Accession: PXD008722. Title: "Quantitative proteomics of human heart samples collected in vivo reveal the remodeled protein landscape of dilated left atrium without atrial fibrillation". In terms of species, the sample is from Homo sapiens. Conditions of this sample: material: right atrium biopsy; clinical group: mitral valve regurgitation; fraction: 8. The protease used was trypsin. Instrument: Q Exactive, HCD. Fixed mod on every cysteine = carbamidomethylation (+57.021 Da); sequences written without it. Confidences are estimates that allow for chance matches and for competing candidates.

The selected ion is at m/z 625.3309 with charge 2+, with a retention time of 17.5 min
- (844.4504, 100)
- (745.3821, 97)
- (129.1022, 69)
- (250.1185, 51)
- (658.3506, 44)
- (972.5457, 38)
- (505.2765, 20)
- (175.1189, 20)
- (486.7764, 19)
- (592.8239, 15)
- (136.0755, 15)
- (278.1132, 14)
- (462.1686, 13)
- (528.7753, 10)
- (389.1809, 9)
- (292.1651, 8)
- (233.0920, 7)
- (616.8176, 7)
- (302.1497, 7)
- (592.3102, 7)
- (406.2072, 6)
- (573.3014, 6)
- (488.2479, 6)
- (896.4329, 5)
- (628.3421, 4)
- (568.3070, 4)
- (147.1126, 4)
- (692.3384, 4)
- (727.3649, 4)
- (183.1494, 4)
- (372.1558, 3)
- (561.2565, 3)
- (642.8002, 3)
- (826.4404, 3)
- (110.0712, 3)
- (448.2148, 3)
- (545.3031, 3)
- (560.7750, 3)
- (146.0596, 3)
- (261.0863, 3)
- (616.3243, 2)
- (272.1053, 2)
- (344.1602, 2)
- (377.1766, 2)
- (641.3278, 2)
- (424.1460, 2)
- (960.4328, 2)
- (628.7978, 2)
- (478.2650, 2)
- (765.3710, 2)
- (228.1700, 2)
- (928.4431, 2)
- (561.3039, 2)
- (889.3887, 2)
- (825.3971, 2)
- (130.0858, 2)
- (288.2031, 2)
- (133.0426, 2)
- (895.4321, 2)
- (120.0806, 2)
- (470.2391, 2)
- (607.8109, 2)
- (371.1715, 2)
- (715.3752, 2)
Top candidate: NYKVSPLASDR 99%
Bonds covered: 9 of 10
Protein match: RelA-associated inhibitor (PPP1R13L, Q8WUF5)
Protein's organism: Homo sapiens
Observed mass: 1248.647 Da
Matched peaks: 175.1189 [y1 +R] | 377.1766 [y3 +SD] | 448.2148 [y4 +A] | 561.3039 [y5 +L] | 658.3506 [y6 +P] | 745.3821 [y7 +S] | 844.4504 [y8 +V] | 972.5457 [y9 +K] | 486.7764 [y9²⁺] | 568.3070 [y10²⁺ +Y] | 278.1132 [b2 +NY] | 406.2072 [b3 +K] | 505.2765 [b4 +V] | 592.3102 [b5 +S] | 641.3278 [y6-NH3] | 727.3649 [y7-H2O] | 826.4404 [y8-H2O] | 478.2650 [y9-NH3²⁺] | 261.0863 [b2-NH3] | 389.1809 [b3-NH3] | 488.2479 [b4-NH3] | 250.1185 [a2] | 616.3243 [p-H2O²⁺] | 616.8176 [p-NH3²⁺] | 228.1700 [int. KV] | 292.1651 [int. YK] | 136.0755 [immonium Y]